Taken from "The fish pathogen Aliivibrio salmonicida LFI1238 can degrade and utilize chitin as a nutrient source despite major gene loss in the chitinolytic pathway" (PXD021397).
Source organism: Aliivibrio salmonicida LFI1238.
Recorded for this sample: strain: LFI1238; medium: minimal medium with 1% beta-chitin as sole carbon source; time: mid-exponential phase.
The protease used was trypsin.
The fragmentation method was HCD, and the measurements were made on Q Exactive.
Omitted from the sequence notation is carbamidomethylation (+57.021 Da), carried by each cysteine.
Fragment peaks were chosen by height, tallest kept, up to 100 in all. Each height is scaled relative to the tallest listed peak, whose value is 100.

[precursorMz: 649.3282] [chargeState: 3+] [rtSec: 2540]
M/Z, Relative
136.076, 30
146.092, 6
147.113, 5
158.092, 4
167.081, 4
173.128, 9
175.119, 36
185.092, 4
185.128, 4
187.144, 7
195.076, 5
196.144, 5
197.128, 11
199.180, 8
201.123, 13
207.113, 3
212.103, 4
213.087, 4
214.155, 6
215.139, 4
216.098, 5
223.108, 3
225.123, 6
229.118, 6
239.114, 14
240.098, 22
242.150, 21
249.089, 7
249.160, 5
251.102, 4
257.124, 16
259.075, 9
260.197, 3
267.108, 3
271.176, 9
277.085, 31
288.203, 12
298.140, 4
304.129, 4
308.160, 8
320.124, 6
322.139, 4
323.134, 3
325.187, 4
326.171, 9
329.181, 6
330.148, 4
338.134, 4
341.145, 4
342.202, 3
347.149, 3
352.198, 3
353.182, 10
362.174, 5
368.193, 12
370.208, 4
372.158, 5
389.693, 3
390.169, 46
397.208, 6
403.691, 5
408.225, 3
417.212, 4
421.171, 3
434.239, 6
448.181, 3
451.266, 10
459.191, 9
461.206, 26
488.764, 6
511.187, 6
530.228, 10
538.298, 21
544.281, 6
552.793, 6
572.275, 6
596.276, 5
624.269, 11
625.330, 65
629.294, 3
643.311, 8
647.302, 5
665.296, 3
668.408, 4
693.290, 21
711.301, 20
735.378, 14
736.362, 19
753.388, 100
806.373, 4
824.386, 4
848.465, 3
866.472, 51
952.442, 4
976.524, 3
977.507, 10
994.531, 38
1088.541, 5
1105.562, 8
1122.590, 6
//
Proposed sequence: M(ox)EIAYSLQQIQSSYIR, 99%
Modifications: oxidation on M1 | Elemental formula: C85H136N22O28S | Intensity explained: 76% | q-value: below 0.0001 | From protein: Aminotransferase (VSAL_II0078, B6EQ64) | Position in protein: 1-16 | Species: Aliivibrio salmonicida
Marked peaks: immonium Y 136.076, y1-NH3 158.092, int(SL-CO) 173.128, y1 175.119, int(IA) 185.128, int(SL) 201.123, b2-CH4SO 213.087, int(LQ-CO) 214.155, int(QS) 216.098, int(YS-CO) 223.108, int(LQ) 242.150, a2 249.089, int(YS) 251.102, int(QQ) 257.124, b2-H2O 259.075, y2-NH3 271.176, b2 277.085, y2 288.203, int(AYS-H2O) 304.129, int(SSY-H2O) 320.124, int(AYS) 322.139, b3-CH4SO 326.171, int(SLQ) 329.181, int(SSY) 338.134, a3 362.174, y6-H2O^2 368.193, int(LQQ) 370.208, b3-H2O 372.158, b3 390.169, b4-CH4SO 397.208, y3-NH3 434.239, y3 451.266, b4 461.206, y8-H2O^2 488.764, y4 538.298, y9-H2O^2 552.793, a5 596.276, b5 624.269, y5 625.330, b6-CH4SO 647.302, b6-H2O 693.290, b6 711.301, y6-H2O 735.378, y6-NH3 736.362, y6 753.388, b7-H2O 806.373, b7 824.386, y7-H2O 848.465, y7 866.472, b8 952.442, y8-H2O 976.524, y8-NH3 977.507, y8 994.531, y9-NH3 1105.562, y9 1122.590